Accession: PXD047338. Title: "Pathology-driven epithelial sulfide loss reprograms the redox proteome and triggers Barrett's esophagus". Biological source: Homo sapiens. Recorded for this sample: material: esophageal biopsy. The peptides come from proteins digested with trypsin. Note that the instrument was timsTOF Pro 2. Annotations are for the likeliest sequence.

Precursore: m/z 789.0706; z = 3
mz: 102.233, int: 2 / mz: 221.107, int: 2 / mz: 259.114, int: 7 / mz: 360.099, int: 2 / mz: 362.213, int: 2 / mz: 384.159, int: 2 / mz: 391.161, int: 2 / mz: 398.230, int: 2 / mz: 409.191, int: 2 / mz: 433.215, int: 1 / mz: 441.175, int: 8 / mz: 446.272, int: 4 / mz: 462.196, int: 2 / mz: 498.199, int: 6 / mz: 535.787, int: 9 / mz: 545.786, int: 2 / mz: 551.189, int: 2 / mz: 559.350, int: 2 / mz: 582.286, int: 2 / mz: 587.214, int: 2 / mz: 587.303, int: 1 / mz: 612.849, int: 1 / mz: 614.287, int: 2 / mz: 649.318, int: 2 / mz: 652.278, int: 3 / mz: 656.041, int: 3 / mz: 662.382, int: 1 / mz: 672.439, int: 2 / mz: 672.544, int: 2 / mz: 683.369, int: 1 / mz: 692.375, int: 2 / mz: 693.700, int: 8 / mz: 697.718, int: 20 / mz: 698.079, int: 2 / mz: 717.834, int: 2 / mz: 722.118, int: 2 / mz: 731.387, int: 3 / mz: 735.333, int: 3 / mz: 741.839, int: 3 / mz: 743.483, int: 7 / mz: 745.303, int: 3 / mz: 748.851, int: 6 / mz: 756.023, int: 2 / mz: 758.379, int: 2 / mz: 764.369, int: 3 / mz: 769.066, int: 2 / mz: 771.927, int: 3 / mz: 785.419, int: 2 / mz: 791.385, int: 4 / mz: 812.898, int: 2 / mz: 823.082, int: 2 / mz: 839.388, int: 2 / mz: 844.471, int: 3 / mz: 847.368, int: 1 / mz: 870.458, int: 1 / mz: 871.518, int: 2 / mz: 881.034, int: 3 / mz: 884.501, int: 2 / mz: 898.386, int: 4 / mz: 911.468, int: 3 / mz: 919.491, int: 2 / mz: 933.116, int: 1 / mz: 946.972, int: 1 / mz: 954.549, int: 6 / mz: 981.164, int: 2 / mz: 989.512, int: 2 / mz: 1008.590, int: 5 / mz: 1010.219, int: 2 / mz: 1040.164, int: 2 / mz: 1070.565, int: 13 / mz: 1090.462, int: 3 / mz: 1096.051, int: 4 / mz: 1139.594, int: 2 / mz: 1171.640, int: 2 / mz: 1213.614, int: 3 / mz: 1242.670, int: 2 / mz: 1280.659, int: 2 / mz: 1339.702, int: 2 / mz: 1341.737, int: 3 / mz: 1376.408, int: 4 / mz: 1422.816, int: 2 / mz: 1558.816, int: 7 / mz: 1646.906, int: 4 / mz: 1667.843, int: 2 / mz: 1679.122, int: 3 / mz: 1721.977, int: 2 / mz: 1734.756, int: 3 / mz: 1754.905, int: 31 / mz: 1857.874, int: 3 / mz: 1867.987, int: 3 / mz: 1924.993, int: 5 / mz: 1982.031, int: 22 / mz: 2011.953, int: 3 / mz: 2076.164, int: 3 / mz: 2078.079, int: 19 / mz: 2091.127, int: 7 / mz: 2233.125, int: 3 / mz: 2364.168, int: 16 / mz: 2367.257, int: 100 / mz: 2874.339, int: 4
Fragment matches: y6 at 731.387; y7 +I at 844.471; y9 +PE at 1070.565; y9(2+) at 535.787; y12 +PAT at 1339.702; y16 at 1754.905; y17 +L at 1867.987; y18 +G at 1924.993; y19 +G at 1982.031; y20(3+) +P at 693.700
Assignment: [+42.0106]-MIPGGLSEAKPATPEIQEIVDK (prob. 90%)
Molecular formula: C104H173N25O35S
Calculated monoisotopic mass: 2364.2247 Da
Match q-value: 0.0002
Protein match: Cystatin-A (CSTA, P01040)
Species: Homo sapiens
Residues the ladder does not order: M1-I2, S7-K10, P11-T13, P14-E15, Q17-K22